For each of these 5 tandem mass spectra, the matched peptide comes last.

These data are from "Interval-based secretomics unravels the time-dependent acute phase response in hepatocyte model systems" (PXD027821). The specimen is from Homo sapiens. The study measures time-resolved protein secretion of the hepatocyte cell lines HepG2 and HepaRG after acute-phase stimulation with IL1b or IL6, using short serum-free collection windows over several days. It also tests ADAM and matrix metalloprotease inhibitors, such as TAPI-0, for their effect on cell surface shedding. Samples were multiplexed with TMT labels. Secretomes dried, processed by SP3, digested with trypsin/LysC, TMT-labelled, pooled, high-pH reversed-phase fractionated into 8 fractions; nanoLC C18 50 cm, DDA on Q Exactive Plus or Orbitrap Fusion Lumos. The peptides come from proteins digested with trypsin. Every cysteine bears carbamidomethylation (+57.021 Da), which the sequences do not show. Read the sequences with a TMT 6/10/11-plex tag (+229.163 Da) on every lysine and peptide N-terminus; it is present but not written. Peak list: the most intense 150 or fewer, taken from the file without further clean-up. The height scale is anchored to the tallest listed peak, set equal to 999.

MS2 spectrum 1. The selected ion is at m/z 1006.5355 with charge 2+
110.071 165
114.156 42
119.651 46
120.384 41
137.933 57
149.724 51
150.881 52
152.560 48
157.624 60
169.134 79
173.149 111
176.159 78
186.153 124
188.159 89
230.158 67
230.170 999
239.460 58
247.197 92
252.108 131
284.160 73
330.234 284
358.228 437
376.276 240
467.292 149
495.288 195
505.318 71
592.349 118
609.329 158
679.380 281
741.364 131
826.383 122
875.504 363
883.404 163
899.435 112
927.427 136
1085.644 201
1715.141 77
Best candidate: QHNCGTPLPVSSEK
Estimated confidence: 0.99
Molecular formula: C80[13C]8H144N22[15N]2O27S | Backbone bonds with an ion: 10 of 13 | Protein: Exocyst complex component 1 (EXOC1, Q9NV70) | Residues whose order the peaks leave open: C4-G5, P7-L8, P9-V10
Fragment ions: 376.276 (y1), 505.318 (y2), 592.349 (y3), 679.380 (y4), 875.504 (y6), 1085.644 (y8), 358.228 (b1), 495.288 (b2), 609.329 (b3), 826.383 (b5), 927.427 (b6), 330.234 (a1), 467.292 (a2), 899.435 (a6), 252.108 (int HN), 284.160 (int PVS), 110.071 (imm. H), 230.170 (cleaved tag)

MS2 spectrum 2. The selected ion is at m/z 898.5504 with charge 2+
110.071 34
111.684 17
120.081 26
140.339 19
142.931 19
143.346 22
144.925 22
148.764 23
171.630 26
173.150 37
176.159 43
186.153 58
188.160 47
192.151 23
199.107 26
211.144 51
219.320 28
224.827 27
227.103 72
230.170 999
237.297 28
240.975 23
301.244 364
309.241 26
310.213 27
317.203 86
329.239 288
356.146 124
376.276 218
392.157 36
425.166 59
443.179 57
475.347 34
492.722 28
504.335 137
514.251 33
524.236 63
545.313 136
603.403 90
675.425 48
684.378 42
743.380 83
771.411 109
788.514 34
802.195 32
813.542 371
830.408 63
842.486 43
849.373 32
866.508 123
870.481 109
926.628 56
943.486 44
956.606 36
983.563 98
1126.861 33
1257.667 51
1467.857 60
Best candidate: VPEESVLPLVQK
Estimated confidence: 0.99
Molecular formula: C77[13C]8H144N16[15N]2O23 | Backbone bonds with an ion: 8 of 11 | Protein: Apoptotic chromatin condensation inducer in the nucleus (ACIN1, Q9UKV3) | Residues whose order the peaks leave open: P2-E4, P8-L9
Fragment ions: 376.276 (y1), 504.335 (y2), 603.403 (y3), 813.542 (y5), 926.628 (y6), 1467.857 (y11), 329.239 (b1), 684.378 (b4), 771.411 (b5), 870.481 (b6), 983.563 (b7), 301.244 (a1), 842.486 (a6), 310.213 (int VLP), 356.146 (int PEE), 443.179 (int PEES), 230.170 (cleaved tag)

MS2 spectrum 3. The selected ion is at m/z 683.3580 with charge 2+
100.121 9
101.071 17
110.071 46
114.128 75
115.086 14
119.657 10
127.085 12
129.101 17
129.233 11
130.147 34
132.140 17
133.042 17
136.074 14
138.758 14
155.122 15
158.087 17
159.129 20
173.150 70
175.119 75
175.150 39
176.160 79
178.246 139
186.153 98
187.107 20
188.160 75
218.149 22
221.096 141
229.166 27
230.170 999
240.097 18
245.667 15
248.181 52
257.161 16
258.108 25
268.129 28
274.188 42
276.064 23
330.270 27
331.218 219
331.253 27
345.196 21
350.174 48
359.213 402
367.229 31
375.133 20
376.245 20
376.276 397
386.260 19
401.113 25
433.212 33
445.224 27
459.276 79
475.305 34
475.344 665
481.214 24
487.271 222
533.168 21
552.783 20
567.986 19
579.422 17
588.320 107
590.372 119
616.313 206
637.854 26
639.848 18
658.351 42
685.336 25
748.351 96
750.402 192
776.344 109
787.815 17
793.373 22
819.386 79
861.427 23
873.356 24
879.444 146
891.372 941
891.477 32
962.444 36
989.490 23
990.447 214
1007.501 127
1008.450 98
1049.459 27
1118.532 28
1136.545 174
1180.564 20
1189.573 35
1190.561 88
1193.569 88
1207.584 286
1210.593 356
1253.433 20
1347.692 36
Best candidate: EQECDVK
Estimated confidence: 0.99
Molecular formula: C51[13C]8H98N12[15N]2O20S | Backbone bonds with an ion: 6 of 6 | Protein: Arginase-1 (ARG1, P05089) | Residues whose order the peaks leave open: none
Fragment ions: 376.276 (y1), 475.344 (y2), 590.372 (y3), 750.402 (y4), 879.444 (y5), 1007.501 (y6), 359.213 (b1), 487.271 (b2), 616.313 (b3), 776.344 (b4), 891.372 (b5), 990.447 (b6), 861.427 (y5-H2O), 989.490 (y6-H2O), 873.356 (b5-H2O), 331.218 (a1), 459.276 (a2), 588.320 (a3), 748.351 (a4), 962.444 (a6), 240.097 (int QE-H2O), 258.108 (int QE), 276.064 (int CD), 375.133 (int CDV), 533.168 (int QECD), 101.071 (imm. Q), 133.042 (imm. C(cam)), 230.170 (cleaved tag), 130.147 (tag reporter)

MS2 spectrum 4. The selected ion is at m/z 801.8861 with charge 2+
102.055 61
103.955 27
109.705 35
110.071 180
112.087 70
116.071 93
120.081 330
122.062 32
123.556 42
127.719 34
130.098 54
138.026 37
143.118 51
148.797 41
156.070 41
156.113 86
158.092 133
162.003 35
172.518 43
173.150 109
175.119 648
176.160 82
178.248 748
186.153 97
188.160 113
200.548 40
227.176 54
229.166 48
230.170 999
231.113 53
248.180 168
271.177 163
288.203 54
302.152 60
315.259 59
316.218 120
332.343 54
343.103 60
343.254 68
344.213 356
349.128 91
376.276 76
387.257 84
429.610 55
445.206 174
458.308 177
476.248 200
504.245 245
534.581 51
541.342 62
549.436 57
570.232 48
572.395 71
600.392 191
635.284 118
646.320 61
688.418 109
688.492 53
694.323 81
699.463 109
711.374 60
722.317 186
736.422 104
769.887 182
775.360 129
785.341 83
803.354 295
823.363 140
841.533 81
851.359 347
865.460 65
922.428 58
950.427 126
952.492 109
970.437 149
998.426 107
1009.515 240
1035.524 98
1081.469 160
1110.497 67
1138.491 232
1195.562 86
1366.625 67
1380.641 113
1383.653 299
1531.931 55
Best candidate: NCMSEFM[Oxidation]GLIR
Estimated confidence: 0.98
Molecular formula: C64[13C]4H112N17[15N]O20S3 | Backbone bonds with an ion: 9 of 10 | Protein: Homogentisate 1,2-dioxygenase (HGD, Q93099) | Residues whose order the peaks leave open: G8-L9
Fragment ions: 175.119 (y1), 288.203 (y2), 458.308 (y4), 344.213 (b1), 504.245 (b2), 635.284 (b3), 722.317 (b4), 851.359 (b5), 998.426 (b6), 158.092 (y1-NH3), 271.177 (y2-NH3), 541.342 (y5-CH4SO), 688.418 (y6-CH4SO), 1035.524 (y9-CH4SO), 1195.562 (y10-CH4SO), 1081.469 (b7-CH4SO), 1138.491 (b8-CH4SO), 316.218 (a1), 476.248 (a2), 694.323 (a4), 823.363 (a5), 970.437 (a6), 769.887 (prec-CH4SO²⁺), 102.055 (imm. E), 112.087 (imm. R-NH3), 120.081 (imm. F), 230.170 (cleaved tag)

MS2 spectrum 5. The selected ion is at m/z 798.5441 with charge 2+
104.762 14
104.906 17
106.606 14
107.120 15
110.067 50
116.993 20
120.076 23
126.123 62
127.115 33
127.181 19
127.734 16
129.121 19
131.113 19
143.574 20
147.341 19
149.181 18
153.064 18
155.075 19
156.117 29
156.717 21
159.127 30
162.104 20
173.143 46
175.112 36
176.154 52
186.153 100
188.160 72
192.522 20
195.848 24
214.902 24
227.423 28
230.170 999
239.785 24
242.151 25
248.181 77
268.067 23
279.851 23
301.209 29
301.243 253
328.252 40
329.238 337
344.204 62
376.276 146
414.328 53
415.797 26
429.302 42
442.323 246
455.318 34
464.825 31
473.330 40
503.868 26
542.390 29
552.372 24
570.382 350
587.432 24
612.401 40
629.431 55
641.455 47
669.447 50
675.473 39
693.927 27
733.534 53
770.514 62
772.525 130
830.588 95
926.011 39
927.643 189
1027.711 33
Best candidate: VIQVPPKK
Estimated confidence: 0.99
Molecular formula: C67[13C]12H137N14[15N]3O16 | Backbone bonds with an ion: 7 of 7 | Protein: Methanethiol oxidase (SELENBP1, Q13228) | Residues whose order the peaks leave open: none
Fragment ions: 376.276 (y1), 733.534 (y2), 830.588 (y3), 927.643 (y4), 329.238 (b1), 442.323 (b2), 570.382 (b3), 669.447 (b4), 552.372 (b3-H2O), 301.243 (a1), 414.328 (a2), 542.390 (a3), 641.455 (a4), 230.170 (cleaved tag), 126.123 (tag reporter)